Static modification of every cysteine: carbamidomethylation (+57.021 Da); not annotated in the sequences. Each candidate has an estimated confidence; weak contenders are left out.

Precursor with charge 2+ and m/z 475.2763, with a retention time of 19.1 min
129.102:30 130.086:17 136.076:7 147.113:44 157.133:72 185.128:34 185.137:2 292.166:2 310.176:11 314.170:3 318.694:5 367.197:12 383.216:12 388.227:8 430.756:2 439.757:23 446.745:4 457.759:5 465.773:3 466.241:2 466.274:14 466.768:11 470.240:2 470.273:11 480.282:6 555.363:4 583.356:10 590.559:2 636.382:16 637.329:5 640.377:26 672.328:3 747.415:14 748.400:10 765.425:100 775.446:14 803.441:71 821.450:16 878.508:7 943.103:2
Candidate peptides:
* AIERIGYK	0.99
Modified residues: none | Share of listed intensity explained: 92% | Backbone bonds with an ion: 7 of 7
Identified fragments: [(147.113, "y1"), (310.176, "y2"), (367.197, "y3"), (480.282, "y4"), (636.382, "y5"), (318.694, "y5²⁺"), (765.425, "y6"), (383.216, "y6²⁺"), (878.508, "y7"), (439.757, "y7²⁺"), (185.128, "b2"), (314.170, "b3"), (470.273, "b4"), (583.356, "b5"), (640.377, "b6"), (803.441, "b7"), (129.102, "y1-H2O"), (130.086, "y1-NH3"), (292.166, "y2-H2O"), (747.415, "y6-H2O"), (748.400, "y6-NH3"), (430.756, "y7-H2O²⁺"), (157.133, "a2"), (555.363, "a5"), (775.446, "a7"), (466.274, "p-H2O²⁺"), (466.768, "p-NH3²⁺"), (136.076, "immonium Y")]

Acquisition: Recorded for this sample: run type: standard. The fragments were produced by HCD. These are synthetic peptides, not a digest.